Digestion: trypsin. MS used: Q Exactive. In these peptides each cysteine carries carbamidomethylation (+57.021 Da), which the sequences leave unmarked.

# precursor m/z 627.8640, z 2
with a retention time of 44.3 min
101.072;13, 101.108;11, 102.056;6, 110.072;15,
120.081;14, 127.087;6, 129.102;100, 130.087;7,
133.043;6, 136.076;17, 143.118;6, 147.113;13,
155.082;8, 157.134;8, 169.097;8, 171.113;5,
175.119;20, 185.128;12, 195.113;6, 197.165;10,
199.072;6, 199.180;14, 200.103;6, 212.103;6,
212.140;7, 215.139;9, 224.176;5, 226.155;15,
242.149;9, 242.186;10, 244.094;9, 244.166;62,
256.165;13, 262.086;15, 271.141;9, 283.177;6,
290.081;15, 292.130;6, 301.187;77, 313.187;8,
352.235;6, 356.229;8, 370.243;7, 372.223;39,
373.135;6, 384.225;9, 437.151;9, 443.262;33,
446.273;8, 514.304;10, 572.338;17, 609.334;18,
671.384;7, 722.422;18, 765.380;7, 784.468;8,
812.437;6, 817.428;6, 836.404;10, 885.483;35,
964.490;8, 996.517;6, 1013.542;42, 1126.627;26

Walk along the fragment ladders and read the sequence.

Precursor at m/z 627.8640 and 2+, hence neutral mass 1253.713 Da.

y series, C-terminal end first, starting from the mass of water plus a proton (19.018):
y1 175.119: +156.101 = R
y ion 446.273: +271.154 = a gap that this step does not resolve
y ion 609.334: +163.061 = Y
y ion 722.422: +113.088 = L/I
y ion 885.483: +163.061 = Y
y ion 1013.542: +128.059 = Q
y ion 1126.627: +113.085 = L/I
From the last y ion to the intact peptide (MH+): 128.09 = K

The b series goes from the N-terminus, and its starting value is a proton (1.007):
b2 242.186: +241.179 = a gap consistent with K + L/I
b3 370.243: +128.057 = Q

From these steps alone: KLQYLY[271.154]R. Read L as L or I.

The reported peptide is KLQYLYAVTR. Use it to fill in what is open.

271.154 Da is AVT, whose residues add up to 271.153.
The peptide's calculated mass is 1253.713 Da.

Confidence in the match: 0.99
What each peak is:
101.072,Q immonium
101.108,a1
136.076,Y immonium
175.119,y1
224.176,b2-H2O
242.186,b2
352.235,b3-H2O
370.243,b3
446.273,y4
609.334,y5
722.422,y6
885.483,y7
996.517,y8-NH3
1013.542,y8
1126.627,y9